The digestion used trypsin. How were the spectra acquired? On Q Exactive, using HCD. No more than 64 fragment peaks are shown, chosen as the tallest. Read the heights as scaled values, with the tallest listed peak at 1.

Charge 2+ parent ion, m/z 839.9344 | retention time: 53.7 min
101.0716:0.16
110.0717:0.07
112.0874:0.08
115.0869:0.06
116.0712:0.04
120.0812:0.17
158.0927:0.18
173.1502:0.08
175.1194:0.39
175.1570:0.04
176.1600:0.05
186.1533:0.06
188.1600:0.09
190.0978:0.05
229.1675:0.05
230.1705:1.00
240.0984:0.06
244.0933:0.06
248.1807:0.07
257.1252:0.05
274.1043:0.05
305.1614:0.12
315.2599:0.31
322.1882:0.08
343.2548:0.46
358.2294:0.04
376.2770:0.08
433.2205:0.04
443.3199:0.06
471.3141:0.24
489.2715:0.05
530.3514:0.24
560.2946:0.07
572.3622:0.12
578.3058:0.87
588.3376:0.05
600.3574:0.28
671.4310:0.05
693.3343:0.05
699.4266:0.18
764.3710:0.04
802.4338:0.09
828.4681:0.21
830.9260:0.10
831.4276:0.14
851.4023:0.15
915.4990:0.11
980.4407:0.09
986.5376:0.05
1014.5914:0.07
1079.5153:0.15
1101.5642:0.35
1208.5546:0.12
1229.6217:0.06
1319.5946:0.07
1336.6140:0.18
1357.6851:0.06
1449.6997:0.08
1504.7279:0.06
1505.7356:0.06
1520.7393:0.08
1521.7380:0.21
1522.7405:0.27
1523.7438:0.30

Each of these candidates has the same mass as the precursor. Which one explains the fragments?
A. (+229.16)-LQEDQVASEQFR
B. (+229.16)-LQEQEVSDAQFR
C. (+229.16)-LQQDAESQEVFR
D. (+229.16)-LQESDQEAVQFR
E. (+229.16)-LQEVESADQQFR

Select E ((+229.16)-LQEVESADQQFR). Number of matched b and y ions: 11 for A, 11 for B, 8 for C, 11 for D and 20 for E.

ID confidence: near certain
Annotation: 175.1194 = y1, 322.1882 = y2, 578.3058 = y4, 693.3343 = y5, 764.3710 = y6, 851.4023 = y7, 980.4407 = y8, 1079.5153 = y9, 1208.5546 = y10, 1336.6140 = y11, 343.2548 = b1, 471.3141 = b2, 600.3574 = b3, 699.4266 = b4, 828.4681 = b5, 915.4990 = b6, 986.5376 = b7, 1101.5642 = b8, 1229.6217 = b9, 1357.6851 = b10, 158.0927 = y1-NH3, 305.1614 = y2-NH3, 433.2205 = y3-NH3, 560.2946 = y4-H2O, 1319.5946 = y11-NH3, 315.2599 = a1, 443.3199 = a2, 572.3622 = a3, 671.4310 = a4, 830.9260 = precursor-H2O++, 831.4276 = precursor-NH3++, 244.0933 = DQ internal, 257.1252 = QQ internal, 274.1043 = SAD internal, 101.0716 = Q immonium, 112.0874 = R-NH3 immonium, 120.0812 = F immonium, 230.1705 = whole tag